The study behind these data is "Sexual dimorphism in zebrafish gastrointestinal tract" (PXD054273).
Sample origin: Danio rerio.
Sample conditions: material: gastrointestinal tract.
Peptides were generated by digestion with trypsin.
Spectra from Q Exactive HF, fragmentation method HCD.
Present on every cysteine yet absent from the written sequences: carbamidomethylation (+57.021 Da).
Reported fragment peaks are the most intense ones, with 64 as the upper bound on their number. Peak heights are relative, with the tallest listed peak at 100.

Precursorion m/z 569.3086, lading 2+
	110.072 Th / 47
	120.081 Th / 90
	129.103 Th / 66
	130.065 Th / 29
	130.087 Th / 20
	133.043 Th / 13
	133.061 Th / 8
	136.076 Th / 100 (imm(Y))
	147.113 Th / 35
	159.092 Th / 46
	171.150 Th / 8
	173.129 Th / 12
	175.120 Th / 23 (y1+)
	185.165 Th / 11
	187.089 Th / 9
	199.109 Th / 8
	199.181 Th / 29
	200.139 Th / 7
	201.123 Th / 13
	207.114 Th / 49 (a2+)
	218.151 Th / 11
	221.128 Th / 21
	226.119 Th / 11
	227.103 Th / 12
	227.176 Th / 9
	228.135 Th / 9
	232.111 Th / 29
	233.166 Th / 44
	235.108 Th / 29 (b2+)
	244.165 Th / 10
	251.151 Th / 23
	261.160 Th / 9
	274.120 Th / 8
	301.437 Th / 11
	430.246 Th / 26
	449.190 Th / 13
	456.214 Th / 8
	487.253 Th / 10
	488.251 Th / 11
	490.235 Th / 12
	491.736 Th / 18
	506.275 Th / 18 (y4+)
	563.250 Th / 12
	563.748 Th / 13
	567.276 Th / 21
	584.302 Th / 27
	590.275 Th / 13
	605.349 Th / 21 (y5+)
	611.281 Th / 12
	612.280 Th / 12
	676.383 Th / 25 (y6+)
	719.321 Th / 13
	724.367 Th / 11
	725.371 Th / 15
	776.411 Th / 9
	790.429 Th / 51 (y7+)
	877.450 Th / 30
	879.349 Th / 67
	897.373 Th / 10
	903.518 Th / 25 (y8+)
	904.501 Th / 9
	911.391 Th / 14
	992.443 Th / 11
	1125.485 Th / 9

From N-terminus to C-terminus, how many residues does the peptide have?
A total of 10 residues.

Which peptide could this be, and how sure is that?
AYLNAVTVMR (secure, 99%)

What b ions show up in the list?
b2.

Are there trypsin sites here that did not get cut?
It has none.

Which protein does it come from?
Bridging integrator 2a isoform X1 (bin2a, A0AC58IJR4), residues 99 to 108.